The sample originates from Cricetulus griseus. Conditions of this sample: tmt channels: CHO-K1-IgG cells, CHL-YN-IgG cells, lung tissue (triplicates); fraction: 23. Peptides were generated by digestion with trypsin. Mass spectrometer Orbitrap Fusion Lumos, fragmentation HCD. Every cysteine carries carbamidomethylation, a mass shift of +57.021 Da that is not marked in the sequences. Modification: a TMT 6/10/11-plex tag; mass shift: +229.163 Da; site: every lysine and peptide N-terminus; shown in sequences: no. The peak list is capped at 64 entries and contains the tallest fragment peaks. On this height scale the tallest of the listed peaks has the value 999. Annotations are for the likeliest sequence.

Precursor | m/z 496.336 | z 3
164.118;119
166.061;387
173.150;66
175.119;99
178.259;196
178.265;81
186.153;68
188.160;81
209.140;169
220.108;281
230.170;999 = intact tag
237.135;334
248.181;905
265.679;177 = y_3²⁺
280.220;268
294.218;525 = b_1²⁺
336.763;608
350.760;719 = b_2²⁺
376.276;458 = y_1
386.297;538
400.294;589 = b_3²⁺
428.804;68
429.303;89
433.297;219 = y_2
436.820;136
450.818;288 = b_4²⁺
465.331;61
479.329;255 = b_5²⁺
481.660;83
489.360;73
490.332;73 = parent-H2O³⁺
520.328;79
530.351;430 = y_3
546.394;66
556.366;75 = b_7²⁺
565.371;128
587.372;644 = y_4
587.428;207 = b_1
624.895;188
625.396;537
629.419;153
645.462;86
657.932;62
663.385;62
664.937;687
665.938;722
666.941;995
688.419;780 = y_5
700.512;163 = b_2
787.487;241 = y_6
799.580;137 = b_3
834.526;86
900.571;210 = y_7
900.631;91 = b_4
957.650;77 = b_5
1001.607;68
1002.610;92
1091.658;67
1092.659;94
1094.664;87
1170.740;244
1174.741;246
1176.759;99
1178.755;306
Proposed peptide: KLVTGPGK
Confidence: 99%
Elemental formula: C60[13C]12H126N13[15N]3O16; Cleavages seen: 7 of 7; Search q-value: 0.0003; Residues the ladder does not order: none